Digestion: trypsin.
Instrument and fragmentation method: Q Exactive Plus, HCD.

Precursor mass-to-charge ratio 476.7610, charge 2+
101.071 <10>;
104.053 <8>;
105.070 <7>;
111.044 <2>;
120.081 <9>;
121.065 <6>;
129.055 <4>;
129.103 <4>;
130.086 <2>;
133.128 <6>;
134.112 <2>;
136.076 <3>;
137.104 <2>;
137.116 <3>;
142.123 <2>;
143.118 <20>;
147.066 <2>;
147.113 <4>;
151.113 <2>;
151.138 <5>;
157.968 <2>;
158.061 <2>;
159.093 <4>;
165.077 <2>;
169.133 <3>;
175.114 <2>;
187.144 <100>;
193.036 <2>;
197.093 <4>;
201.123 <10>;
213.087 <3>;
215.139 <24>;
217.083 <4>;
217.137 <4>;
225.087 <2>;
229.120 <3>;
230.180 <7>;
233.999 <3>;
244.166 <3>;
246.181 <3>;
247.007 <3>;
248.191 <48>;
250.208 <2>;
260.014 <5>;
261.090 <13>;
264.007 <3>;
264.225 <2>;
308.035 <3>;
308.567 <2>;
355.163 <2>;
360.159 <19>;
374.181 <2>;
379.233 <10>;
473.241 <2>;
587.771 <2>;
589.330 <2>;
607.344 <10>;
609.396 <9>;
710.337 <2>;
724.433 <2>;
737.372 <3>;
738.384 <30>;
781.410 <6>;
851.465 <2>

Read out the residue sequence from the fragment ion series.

Precursor m/z 476.7610, charge 2+, neutral mass 951.507 Da.

From the C-terminus, the y series, with water plus one proton (19.018) as its origin:
y1 151.138: +132.120 = K(+4.03)
y2 248.191: +97.053 = P
y3 379.233: +131.042 = M
y5 607.344: +228.111 = a gap that could be D + L/I, or E + V, or M + P
y6 738.384: +131.040 = M
y7 851.465: +113.081 = L/I
Delta mass, final y ion to intact peptide (MH+): 101.05 = T

The steps fix TLM[228.111 Da]MPK(+4.03), where a mass stands for residues that they leave open. L stands for leucine or isoleucine, which have the same mass.

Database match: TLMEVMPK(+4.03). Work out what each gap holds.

228.111: EV, 228.111 by calculation
Its calculated mass is 951.507 Da, and the precursor gives 951.507.

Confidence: 99%
What each peak is:
* 104.053 = M immonium
* 133.128 = y1-H2O
* 134.112 = y1-NH3
* 151.138 = y1
* 187.144 = a2
* 201.123 = internal EV-CO
* 215.139 = b2
* 229.120 = internal EV
* 230.180 = y2-H2O
* 248.191 = y2
* 261.090 = internal ME
* 360.159 = internal MEV
* 379.233 = y3
* 473.241 = internal LMEV
* 589.330 = y5-H2O
* 607.344 = y5
* 738.384 = y6
* 851.465 = y7